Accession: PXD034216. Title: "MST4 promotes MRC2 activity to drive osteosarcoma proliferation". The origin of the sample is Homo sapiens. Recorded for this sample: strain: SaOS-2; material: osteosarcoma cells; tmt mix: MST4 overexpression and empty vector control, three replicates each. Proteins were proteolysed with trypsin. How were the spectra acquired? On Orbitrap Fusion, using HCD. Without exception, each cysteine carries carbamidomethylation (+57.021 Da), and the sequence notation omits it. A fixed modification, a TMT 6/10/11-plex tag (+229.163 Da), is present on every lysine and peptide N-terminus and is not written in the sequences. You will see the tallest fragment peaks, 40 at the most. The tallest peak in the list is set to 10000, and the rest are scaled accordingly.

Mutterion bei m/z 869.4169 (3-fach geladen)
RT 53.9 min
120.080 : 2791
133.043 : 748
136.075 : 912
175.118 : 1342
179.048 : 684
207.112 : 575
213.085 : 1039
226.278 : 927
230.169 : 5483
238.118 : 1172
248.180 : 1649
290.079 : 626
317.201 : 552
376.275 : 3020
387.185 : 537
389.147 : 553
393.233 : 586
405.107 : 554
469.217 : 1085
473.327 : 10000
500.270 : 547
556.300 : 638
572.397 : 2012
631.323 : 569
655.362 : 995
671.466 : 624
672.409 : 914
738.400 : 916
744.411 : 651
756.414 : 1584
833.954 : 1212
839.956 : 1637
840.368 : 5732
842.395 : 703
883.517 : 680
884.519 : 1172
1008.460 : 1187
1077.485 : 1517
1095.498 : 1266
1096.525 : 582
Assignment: SFCTDPASMASFDCEVVPK
P(correct): 90%
Calculated monoisotopic mass: 2605.2268 Da
Precursor error: +0.8 ppm
Intensity explained: 63%
Backbone bonds with an ion: 8 of 18
Source protein: Receptor-type tyrosine-protein phosphatase eta (PTPRJ, Q12913)
Taxon: Homo sapiens
Residues whose order the peaks leave open: F2-D5, P6-A7, M9-E15
Ion assignments:
* 376.275 = y1
* 473.327 = y2
* 572.397 = y3
* 671.466 = y4
* 317.201 = b1
* 840.368 = b5
* 1008.460 = b7
* 1095.498 = b8
* 1077.485 = b8-H2O
* 213.085 = int(DP)
* 290.079 = int(CE)
* 389.147 = int(CEV)
* 405.107 = int(DCE)
* 120.080 = immonium F
* 133.043 = immonium C(cam)
* 230.169 = cleaved tag